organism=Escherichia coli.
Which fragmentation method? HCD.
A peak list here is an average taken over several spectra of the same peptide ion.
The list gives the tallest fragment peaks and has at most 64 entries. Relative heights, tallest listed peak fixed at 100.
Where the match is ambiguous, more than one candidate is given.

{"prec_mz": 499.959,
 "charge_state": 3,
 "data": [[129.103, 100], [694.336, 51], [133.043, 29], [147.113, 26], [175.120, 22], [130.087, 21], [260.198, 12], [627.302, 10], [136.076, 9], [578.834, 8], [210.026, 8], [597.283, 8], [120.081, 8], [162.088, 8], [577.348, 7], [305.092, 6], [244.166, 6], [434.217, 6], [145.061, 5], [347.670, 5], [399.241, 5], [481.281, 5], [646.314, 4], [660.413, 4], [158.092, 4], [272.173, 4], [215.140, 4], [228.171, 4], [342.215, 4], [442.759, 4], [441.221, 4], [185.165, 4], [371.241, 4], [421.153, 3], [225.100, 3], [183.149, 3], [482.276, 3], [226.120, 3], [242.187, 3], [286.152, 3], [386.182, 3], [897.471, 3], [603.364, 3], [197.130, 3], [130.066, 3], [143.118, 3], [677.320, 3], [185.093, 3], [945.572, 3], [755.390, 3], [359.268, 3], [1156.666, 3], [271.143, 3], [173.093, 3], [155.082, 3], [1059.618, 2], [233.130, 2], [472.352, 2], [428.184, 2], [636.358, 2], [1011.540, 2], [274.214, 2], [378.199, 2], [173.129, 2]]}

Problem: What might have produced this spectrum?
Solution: VKNPNTGK(cm)EIVIK (prob. 0.99)

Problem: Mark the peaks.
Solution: y1-H2O+ (129.103); y1-NH3+ (130.087); y1+ (147.113); b2+ (228.171); y2-H2O+ (242.187); y2+ (260.198); b3+ (342.215); y3+ (359.268); y4+ (472.352); y10++ (578.834); b6-H2O+ (636.358); b8+ (897.471); y8+ (945.572); y9+ (1059.618); y10+ (1156.666)

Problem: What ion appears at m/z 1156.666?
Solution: The ion y10+ accounts for m/z 1156.666: the last 10 residues (PNTGKEIVIK), charge 1+.

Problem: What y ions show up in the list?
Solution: y1, y2, y3, y4, y8, y9 and y10.